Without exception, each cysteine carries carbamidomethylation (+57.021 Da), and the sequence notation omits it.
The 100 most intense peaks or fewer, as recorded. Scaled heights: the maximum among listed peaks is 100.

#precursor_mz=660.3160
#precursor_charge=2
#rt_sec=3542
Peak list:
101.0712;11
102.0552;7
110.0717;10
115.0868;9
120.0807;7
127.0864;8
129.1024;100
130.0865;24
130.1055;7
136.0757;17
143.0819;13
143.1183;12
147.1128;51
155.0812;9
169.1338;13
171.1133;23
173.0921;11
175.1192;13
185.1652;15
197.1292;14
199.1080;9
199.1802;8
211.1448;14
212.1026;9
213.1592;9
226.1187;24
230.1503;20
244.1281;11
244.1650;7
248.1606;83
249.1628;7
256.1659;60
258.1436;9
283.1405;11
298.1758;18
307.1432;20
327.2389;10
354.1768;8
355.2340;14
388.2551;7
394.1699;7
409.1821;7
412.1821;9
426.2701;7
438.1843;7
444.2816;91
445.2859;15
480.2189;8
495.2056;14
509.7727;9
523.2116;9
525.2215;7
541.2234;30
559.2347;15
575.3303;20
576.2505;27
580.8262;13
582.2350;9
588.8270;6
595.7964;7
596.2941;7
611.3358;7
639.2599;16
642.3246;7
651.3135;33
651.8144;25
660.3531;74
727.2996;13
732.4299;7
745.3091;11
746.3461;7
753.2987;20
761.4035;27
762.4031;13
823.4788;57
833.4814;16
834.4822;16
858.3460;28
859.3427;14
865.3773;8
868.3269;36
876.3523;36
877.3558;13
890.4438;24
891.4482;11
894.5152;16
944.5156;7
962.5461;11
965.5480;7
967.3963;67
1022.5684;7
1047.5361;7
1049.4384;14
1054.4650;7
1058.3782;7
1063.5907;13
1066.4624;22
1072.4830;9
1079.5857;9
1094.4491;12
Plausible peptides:
  EGDKEWMPVTK [0.99]
Modifications: none
Elemental formula: C58H90N14O19S
Theoretical neutral mass: 1318.6227 Da
Bonds covered: 8 of 10
Protein: Small ribosomal subunit protein uS5 (DPMN_029942, A0A9D4RFX4)
Residues: 52-62
Fragment ions:
| m/z | ion |
|---|---|
| 147.1128 | y1 |
| 248.1606 | y2 |
| 444.2816 | y4 |
| 761.4035 | y6 |
| 890.4438 | y7 |
| 509.7727 | y8^2 |
| 595.7964 | y10^2 |
| 559.2347 | b5 |
| 745.3091 | b6 |
| 876.3523 | b7 |
| 1072.4830 | b9 |
| 129.1024 | y1-18 |
| 130.0865 | y1-17 |
| 230.1503 | y2-18 |
| 426.2701 | y4-18 |
| 412.1821 | b4-18 |
| 541.2234 | b5-18 |
| 727.2996 | b6-18 |
| 858.3460 | b7-18 |
| 1054.4650 | b9-18 |
| 102.0552 | a1 |
| 651.3135 | precursor-18^2 |
| 298.1758 | internal PVT |
| 130.1055 | y1-18 iso1 |
| 249.1628 | y2 iso1 |
| 445.2859 | y4 iso1 |
| 596.2941 | y10^2 iso1 |
| 651.8144 | precursor-18^2 iso1 |
| 762.4031 | y6 iso1 |
| 859.3427 | b7-18 iso1 |
| 877.3558 | b7 iso1 |
| 891.4482 | y7 iso1 |

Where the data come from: The specimen is from Dreissena rostriformis bugensis. Sample details: material: digestive gland. enzyme=trypsin. Data acquired on Q Exactive HF-X.